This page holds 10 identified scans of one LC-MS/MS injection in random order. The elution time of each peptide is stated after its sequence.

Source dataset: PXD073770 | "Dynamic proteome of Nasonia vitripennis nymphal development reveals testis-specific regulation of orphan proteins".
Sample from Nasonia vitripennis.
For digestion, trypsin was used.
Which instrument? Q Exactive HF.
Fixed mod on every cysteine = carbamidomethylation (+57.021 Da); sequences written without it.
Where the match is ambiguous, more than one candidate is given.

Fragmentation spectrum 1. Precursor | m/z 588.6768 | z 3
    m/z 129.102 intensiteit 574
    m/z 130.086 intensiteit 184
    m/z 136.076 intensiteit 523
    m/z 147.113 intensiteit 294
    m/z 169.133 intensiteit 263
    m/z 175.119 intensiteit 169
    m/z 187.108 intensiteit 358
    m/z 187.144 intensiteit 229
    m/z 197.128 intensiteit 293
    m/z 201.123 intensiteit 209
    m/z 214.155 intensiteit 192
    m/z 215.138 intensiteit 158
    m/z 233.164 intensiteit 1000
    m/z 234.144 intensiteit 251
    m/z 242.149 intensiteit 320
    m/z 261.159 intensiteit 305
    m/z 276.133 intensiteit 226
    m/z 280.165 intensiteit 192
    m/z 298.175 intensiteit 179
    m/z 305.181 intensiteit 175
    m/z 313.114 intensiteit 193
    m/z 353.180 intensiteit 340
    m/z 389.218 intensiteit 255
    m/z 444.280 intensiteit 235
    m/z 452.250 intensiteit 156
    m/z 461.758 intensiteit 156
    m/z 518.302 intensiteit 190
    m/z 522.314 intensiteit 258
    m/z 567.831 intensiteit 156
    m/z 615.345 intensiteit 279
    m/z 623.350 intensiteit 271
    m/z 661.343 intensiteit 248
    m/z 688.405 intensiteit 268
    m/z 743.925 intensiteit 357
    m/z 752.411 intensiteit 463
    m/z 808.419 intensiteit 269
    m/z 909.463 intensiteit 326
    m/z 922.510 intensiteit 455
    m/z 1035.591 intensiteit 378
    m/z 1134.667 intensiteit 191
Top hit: LFQLQVLGLHGNPLSK
Estimated probability: 99%
Marked peaks: y1-H2O (129.102) | y1-NH3 (130.086) | y1 (147.113) | internal-LS (201.123) | internal-QL-CO (214.155) | a2 (233.164) | y2 (234.144) | internal-QL (242.149) | b2 (261.159) | internal-FQ (276.133) | internal-PLS-H2O (280.165) | internal-PLS (298.175) | b3 (389.218) | y4 (444.280) | y9++ (461.758) | y10++ (518.302) | y11++ (567.831) | y6 (615.345) | y12-NH3++ (623.350) | y13++ (688.405) | y14-NH3++ (743.925) | y7 (752.411) | y9 (922.510) | y10 (1035.591) | y11 (1134.667)
Elution time: 79.0 minutes

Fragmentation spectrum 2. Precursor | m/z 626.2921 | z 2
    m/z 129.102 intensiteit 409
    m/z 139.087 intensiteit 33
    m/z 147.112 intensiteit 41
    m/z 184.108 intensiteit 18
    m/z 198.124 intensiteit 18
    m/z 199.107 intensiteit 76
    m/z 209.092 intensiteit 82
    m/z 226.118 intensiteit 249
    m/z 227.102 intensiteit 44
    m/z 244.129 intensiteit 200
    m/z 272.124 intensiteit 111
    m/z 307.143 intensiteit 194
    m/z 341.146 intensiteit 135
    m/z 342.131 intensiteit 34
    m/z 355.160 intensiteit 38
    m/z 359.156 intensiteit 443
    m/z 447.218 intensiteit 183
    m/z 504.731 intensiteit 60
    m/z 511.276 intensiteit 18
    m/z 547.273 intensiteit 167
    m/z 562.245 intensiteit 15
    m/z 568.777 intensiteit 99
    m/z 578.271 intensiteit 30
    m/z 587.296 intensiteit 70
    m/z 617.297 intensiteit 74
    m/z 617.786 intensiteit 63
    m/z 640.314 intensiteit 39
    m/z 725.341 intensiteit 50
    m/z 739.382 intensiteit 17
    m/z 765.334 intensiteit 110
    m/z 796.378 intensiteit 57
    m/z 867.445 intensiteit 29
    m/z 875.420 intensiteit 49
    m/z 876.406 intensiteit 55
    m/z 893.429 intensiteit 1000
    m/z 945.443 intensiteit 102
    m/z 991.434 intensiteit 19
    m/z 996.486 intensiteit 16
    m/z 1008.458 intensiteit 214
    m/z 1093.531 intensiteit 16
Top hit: DKDPAFRDCK
Estimated probability: 99%
Marked peaks: y1-H2O (129.102) | y1 (147.112) | b2-H2O (226.118) | b2-NH3 (227.102) | b2 (244.129) | y2 (307.143) | b3-H2O (341.146) | b3-NH3 (342.131) | b3 (359.156) | y7++ (447.218) | y8++ (504.731) | y9++ (568.777) | y4 (578.271) | internal-PAFRD (587.296) | y5 (725.341) | y6 (796.378) | y7-H2O (875.420) | y7-NH3 (876.406) | y7 (893.429) | b8 (945.443) | y8-NH3 (991.434) | y8 (1008.458)
Elution time: 11.6 minutes

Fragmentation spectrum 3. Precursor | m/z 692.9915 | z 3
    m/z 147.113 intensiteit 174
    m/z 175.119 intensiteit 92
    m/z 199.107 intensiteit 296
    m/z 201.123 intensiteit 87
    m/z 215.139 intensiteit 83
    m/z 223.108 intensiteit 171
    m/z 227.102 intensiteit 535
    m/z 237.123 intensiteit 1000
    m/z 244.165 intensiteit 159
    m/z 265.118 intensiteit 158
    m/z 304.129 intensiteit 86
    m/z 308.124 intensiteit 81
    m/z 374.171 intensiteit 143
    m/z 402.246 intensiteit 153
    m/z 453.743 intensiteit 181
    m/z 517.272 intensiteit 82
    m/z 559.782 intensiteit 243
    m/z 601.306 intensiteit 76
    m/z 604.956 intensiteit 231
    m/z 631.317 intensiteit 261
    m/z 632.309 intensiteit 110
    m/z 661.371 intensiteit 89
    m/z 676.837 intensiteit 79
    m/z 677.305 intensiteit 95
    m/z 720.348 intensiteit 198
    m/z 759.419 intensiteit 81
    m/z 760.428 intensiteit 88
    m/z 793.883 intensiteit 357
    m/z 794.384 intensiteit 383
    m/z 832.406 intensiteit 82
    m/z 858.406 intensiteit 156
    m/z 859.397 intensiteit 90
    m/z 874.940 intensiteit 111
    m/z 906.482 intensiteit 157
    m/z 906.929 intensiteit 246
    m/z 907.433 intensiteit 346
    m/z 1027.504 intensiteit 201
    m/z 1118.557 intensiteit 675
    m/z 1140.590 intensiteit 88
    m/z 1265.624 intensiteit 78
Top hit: TYPEFSSFPDFKNDLNR
Estimated probability: 99%
Marked peaks: y1 (175.119) | internal-PE-CO (199.107) | internal-PE (227.102) | a2 (237.123) | b2 (265.118) | internal-PEF (374.171) | y3 (402.246) | y7++ (453.743) | y4 (517.272) | y9++ (559.782) | y15+++ (604.956) | y5 (631.317) | y11++ (676.837) | y12++ (720.348) | y13++ (793.883) | y13++ isotope (794.384) | y14++ (858.406) | y7 (906.482) | y15++ (906.929) | y15++ isotope (907.433) | y9 (1118.557) | y10 (1265.624)
Elution time: 74.4 minutes

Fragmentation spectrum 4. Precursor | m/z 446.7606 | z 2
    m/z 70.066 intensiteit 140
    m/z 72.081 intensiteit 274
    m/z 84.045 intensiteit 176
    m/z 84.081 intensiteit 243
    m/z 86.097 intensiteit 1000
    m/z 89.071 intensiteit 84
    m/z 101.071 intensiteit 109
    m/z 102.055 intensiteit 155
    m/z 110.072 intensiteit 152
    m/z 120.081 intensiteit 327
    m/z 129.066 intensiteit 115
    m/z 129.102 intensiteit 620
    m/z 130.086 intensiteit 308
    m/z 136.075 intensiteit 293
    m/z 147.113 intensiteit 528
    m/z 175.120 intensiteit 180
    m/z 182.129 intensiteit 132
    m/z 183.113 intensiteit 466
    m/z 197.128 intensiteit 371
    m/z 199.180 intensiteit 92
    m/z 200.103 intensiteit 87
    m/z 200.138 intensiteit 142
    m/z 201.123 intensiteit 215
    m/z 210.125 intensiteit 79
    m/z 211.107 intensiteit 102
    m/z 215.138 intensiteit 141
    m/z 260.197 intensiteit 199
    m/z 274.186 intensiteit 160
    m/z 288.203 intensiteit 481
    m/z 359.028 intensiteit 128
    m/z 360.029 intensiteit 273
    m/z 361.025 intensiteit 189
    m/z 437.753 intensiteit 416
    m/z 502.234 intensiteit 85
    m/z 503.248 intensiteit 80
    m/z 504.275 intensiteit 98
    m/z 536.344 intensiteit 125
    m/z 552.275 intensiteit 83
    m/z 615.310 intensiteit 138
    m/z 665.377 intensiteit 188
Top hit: QVEYLIK
Estimated probability: 98%
Marked peaks: imm(V) (72.081) | imm(E-H2O) (84.045) | imm(K-NH3) (84.081) | imm(L/I) (86.097) | a1 (101.071) | imm(E) (102.055) | y1-H2O (129.102) | y1-NH3 (130.086) | imm(Y) (136.075) | y1 (147.113) | a2 (200.138) | b2-H2O (210.125) | b2-NH3 (211.107) | y2 (260.197) | precursor-H2O++ (437.753) | b4-H2O (502.234) | y4 (536.344) | b5-H2O (615.310) | y5 (665.377)
Elution time: 42.2 minutes

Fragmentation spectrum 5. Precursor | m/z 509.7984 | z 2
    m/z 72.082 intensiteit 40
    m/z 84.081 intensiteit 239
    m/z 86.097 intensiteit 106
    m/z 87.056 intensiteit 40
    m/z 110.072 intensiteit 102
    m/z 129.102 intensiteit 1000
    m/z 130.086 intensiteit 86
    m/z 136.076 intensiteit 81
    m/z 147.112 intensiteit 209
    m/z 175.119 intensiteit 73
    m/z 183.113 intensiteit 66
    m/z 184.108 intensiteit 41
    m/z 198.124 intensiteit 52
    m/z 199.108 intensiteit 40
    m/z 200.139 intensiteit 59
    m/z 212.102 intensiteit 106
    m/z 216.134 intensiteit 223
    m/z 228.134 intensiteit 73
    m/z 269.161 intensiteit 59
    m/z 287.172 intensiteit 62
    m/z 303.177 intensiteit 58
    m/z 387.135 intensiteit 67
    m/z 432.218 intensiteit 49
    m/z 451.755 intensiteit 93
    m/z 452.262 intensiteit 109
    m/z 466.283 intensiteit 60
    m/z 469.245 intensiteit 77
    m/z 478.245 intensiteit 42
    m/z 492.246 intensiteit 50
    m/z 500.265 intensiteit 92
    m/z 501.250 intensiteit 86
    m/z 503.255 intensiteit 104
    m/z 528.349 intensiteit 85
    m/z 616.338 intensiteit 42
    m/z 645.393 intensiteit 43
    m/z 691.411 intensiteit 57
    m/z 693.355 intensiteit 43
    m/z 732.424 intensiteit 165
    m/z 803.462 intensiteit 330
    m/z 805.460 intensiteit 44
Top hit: SKASTAAAAIK
Estimated probability: 99%
Marked peaks: imm(K-NH3) (84.081) | imm(L/I) (86.097) | y1-H2O (129.102) | y1-NH3 (130.086) | y1 (147.112) | b2-H2O (198.124) | b2-NH3 (199.108) | b2 (216.134) | b3-H2O (269.161) | b3 (287.172) | y10++ (466.283) | y7 (645.393) | y8 (732.424) | y9 (803.462)
Elution time: 12.1 minutes

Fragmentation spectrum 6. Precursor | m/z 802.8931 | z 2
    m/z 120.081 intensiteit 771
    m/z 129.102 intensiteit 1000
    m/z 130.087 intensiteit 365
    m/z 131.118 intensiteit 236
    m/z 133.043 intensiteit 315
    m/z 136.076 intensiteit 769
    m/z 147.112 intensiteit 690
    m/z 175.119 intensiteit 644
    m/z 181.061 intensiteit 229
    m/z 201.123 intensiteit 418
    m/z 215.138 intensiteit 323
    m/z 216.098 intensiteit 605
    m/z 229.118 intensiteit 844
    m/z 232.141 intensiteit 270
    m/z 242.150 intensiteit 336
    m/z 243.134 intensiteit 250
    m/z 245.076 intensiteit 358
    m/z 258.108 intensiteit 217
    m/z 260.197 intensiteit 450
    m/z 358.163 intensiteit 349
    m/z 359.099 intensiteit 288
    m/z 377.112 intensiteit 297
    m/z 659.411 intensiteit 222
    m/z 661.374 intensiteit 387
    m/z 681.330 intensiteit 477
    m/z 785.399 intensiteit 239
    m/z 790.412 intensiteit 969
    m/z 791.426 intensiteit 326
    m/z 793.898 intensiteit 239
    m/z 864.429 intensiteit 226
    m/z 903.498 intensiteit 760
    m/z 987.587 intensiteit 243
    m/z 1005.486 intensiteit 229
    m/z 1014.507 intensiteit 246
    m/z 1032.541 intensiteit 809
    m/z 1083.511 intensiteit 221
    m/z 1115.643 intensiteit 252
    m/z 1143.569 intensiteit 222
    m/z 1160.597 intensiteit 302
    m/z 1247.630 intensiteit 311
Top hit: LDESQEIECQILK
Estimated probability: 99%
Marked peaks: y1-H2O (129.102) | y1-NH3 (130.087) | imm(C(cam)) (133.043) | y1 (147.112) | a2 (201.123) | internal-EI-CO (215.138) | internal-SQ (216.098) | b2 (229.118) | internal-QI (242.150) | internal-EI (243.134) | internal-DE (245.076) | internal-QE (258.108) | y2 (260.197) | b3 (358.163) | y5 (661.374) | y6 (790.412) | precursor-H2O++ (793.898) | y7 (903.498) | y8 (1032.541) | y9-NH3 (1143.569) | y9 (1160.597) | y10 (1247.630)
Elution time: 66.3 minutes

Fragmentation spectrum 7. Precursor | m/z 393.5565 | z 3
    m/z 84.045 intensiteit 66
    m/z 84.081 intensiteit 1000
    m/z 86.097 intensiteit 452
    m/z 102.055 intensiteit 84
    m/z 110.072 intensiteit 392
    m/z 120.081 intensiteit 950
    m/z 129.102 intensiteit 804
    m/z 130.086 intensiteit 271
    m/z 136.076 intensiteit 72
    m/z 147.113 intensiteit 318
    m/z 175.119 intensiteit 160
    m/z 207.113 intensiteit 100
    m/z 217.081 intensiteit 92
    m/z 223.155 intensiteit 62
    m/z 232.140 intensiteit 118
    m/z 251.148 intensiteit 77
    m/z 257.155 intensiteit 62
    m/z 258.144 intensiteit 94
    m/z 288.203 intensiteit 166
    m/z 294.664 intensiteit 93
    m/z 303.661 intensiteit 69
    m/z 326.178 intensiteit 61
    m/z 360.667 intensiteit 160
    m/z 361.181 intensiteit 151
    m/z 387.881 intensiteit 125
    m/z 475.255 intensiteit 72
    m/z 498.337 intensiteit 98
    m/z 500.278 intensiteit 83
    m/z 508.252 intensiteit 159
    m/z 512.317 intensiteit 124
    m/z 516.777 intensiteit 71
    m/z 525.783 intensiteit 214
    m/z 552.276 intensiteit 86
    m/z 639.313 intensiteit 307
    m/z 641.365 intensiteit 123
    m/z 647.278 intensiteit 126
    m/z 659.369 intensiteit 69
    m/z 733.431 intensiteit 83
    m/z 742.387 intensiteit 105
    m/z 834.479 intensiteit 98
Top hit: KTDTSVRPFK
Estimated probability: 99%
Marked peaks: imm(K-NH3) (84.081) | imm(F) (120.081) | y1-H2O (129.102) | y1-NH3 (130.086) | y1 (147.113) | precursor-NH3+++ (387.881) | y8++ (475.255) | b9++ (516.777) | y9++ (525.783) | y6 (733.431) | y7 (834.479)
Elution time: 14.9 minutes

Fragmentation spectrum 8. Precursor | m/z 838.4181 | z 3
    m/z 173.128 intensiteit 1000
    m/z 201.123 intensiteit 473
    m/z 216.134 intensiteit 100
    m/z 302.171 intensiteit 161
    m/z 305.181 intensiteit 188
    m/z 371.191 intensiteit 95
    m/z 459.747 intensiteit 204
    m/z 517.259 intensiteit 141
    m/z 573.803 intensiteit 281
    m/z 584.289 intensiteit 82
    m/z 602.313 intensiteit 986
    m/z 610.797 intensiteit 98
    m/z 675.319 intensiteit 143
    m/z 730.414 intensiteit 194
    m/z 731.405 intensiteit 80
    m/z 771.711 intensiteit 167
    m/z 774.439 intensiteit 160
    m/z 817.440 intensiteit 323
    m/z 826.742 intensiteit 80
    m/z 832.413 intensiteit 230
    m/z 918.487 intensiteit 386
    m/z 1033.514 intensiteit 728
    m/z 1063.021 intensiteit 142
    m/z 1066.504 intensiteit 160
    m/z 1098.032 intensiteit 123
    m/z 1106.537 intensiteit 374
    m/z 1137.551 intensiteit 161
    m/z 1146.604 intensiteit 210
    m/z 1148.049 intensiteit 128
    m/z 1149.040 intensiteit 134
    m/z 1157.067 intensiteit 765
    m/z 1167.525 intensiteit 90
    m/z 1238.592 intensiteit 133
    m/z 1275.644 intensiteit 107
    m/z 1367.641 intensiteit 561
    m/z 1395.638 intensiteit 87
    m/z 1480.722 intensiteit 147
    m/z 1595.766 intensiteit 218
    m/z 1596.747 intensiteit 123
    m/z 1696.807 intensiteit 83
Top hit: SLTSGTFRSEATEIDTSKPAESAK
Estimated probability: 99%
Marked peaks: a2 (173.128) | b2 (201.123) | internal-SK (216.134) | b3 (302.171) | y3 (305.181) | b4-H2O (371.191) | y9++ (459.747) | y10++ (517.259) | y11++ (573.803) | y6 (602.313) | b12-H2O++ (610.797) | b13-H2O++ (675.319) | y7 (730.414) | y22+++ (771.711) | y8 (817.440) | y16++ (832.413) | y9 (918.487) | y10 (1033.514) | y20++ (1063.021) | b10 (1066.504) | y21-NH3++ (1098.032) | y21++ (1106.537) | b11 (1137.551) | y11 (1146.604) | y22-H2O++ (1148.049) | y22++ (1157.067) | b12 (1238.592) | y12 (1275.644) | b13 (1367.641) | b14 (1480.722) | b15 (1595.766) | b16 (1696.807)
Elution time: 40.1 minutes

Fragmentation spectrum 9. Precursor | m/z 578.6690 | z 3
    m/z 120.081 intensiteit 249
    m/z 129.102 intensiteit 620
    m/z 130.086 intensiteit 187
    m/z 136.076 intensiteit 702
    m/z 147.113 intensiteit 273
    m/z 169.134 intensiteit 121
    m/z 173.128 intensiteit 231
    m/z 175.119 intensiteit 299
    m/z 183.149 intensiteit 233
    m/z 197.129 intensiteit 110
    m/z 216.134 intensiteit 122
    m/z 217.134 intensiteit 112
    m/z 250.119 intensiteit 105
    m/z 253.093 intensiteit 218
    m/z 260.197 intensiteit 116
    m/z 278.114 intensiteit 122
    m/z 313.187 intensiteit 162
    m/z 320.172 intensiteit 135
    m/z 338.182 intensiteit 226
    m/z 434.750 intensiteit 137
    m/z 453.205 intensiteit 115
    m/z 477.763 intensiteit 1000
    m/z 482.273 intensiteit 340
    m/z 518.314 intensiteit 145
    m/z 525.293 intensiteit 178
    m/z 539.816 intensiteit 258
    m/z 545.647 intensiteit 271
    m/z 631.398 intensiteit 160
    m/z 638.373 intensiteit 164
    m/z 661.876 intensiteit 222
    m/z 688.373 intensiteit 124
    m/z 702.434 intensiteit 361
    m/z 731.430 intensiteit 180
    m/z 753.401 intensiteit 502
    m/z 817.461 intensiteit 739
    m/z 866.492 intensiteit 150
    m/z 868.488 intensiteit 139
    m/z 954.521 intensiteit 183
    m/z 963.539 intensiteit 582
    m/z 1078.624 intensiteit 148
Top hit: VPSKPFPLHTDVGVLK
Estimated probability: 99%
Marked peaks: imm(F) (120.081) | y1-H2O (129.102) | y1-NH3 (130.086) | y1 (147.113) | a2 (169.134) | b2 (197.129) | y2 (260.197) | internal-PSK (313.187) | y8++ (434.750) | y10++ (539.816) | y15+++ (545.647) | y12++ (661.876) | b13++ (688.373) | y7 (731.430) | y8 (868.488) | y10 (1078.624)
Elution time: 49.1 minutes

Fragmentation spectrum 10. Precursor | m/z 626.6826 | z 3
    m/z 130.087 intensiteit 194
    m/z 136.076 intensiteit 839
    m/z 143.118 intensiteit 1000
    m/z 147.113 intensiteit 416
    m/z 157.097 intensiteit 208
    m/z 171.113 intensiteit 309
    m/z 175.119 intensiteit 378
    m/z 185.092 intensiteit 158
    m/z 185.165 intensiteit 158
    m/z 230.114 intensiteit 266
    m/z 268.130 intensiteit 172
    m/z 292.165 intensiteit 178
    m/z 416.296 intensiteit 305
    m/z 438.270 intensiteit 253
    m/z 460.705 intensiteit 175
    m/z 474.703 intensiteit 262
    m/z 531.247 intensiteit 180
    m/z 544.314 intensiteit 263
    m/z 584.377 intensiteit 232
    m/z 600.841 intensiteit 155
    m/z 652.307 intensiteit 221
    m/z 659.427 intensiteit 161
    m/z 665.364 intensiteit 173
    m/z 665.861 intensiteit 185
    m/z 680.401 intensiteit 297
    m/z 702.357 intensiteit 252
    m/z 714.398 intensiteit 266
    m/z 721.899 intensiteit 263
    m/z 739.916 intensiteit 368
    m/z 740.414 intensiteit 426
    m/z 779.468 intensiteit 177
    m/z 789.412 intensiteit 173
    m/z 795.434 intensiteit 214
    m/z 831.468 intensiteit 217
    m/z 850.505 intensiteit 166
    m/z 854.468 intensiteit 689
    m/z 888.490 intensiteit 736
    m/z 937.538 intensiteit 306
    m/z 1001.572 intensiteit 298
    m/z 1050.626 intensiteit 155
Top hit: GITQANDKLSAVLEYKK
Estimated probability: 99%
Marked peaks: y1-NH3 (130.087) | imm(Y) (136.076) | a2 (143.118) | y1 (147.113) | b2 (171.113) | internal-TQ (230.114) | internal-YK (292.165) | y3 (438.270) | y5 (680.401) | y13++ (739.916) | y13++ isotope (740.414) | y6 (779.468) | y14-NH3++ (795.434) | y7 (850.505) | y15++ (854.468) | y8 (937.538) | y9 (1050.626)
Elution time: 47.1 minutes